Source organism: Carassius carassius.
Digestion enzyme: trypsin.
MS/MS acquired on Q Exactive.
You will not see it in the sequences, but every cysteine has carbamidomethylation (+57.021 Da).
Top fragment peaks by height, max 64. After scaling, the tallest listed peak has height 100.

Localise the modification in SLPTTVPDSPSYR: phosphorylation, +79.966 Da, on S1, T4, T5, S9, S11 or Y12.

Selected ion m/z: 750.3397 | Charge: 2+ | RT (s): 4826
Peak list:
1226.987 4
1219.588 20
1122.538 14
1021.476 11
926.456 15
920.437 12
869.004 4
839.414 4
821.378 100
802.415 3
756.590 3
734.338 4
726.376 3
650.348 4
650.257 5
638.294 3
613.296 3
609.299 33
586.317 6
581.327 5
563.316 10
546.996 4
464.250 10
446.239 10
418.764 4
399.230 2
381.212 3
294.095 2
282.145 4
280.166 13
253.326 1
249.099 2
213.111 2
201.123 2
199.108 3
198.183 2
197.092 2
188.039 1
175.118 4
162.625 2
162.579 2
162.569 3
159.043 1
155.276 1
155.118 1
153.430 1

The modification resides on S1; written in full, S(ph)LPTTVPDSPSYR. y10+ at 1122.538 and y11+ at 1219.588 can be matched with the modification on S1, but not with it on T4. Placement on S1 fits y9+ at 1021.476, y10+ at 1122.538 and y11+ at 1219.588; placement on T5 does not. Judged by y5+ at 609.299, y7+ at 821.378 and y11+ at 1219.588, the fit is to S1 and not to S9.

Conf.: 99%
Identified fragments: y1+ (175.118), y5+ (609.299), y7+ (821.378), y8+ (920.437), y9+ (1021.476), y10+ (1122.538), y11+ (1219.588), b3-H3PO4+ (280.166), b4-H3PO4+ (381.212), b6-H3PO4+ (581.327), int(PT) (199.108), int(TV) (201.123)